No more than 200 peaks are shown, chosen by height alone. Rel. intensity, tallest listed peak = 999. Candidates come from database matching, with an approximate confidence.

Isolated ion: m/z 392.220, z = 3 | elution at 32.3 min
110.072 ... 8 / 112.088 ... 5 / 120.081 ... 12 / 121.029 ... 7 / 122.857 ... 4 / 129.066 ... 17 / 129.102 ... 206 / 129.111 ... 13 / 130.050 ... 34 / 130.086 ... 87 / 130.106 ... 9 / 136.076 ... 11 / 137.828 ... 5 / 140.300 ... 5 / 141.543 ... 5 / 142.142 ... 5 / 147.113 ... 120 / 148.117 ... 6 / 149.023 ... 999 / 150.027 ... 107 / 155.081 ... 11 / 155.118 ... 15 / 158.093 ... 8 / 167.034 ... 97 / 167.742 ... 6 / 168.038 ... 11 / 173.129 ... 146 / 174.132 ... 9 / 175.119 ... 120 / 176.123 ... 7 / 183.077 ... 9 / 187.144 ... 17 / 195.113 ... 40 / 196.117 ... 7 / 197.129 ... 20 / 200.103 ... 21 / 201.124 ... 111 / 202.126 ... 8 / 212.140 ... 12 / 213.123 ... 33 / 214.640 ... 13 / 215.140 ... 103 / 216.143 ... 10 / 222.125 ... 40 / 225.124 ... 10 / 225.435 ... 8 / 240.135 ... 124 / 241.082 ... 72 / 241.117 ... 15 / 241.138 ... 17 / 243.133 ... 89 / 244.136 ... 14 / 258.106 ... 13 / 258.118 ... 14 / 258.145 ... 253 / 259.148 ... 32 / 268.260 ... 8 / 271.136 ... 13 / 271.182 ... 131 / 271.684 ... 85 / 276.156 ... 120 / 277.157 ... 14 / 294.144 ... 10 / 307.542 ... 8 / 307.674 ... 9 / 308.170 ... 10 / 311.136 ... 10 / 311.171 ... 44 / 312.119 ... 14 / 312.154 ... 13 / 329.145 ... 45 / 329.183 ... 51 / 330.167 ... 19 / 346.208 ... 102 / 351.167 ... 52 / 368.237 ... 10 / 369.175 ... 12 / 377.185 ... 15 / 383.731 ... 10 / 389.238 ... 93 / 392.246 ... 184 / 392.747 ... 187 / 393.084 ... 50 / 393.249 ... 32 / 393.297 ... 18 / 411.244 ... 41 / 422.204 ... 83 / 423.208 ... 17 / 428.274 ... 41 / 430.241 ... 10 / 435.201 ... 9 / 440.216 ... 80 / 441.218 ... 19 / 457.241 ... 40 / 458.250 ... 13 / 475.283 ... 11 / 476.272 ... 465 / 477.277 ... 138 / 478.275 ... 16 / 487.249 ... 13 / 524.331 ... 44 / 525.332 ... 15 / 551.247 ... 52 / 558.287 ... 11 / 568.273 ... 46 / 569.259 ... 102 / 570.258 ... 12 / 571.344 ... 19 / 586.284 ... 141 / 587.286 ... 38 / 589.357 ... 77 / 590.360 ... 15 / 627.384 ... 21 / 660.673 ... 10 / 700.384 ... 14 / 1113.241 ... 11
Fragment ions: 147.113 = y1 +K | 276.156 = y2 +E | 389.238 = y3 +L | 476.272 = y4 +S | 589.357 = y5 +L | 129.102 = y1-H2O | 130.086 = y1-NH3 | 258.145 = y2-H2O | 571.344 = y5-H2O | 700.384 = y6-H2O | 312.154 = int ELS-H2O | 330.167 = int ELS | 112.088 = imm R-NH3 | 148.117 = y1 13C | 259.148 = y2-H2O 13C | 277.157 = y2 13C | 477.277 = y4 13C | 478.275 = y4 13C2 | 590.360 = y5 13C
Hits:
#1 [+43.0058]-REKELSLEK (confidence 99%)
Theoretical neutral mass: 1173.6354 Da | Explained intensity: 28% | Bond coverage: 5 of 8 | From protein: Coiled-coil domain-containing protein 158 (CCDC158, Q5M9N0) | Position in protein: 389-397 | Species: Homo sapiens | Measured neutral mass: 1173.638 Da

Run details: The sample comes from Homo sapiens. The proteins had been digested by trypsin. MS/MS fragmentation: HCD.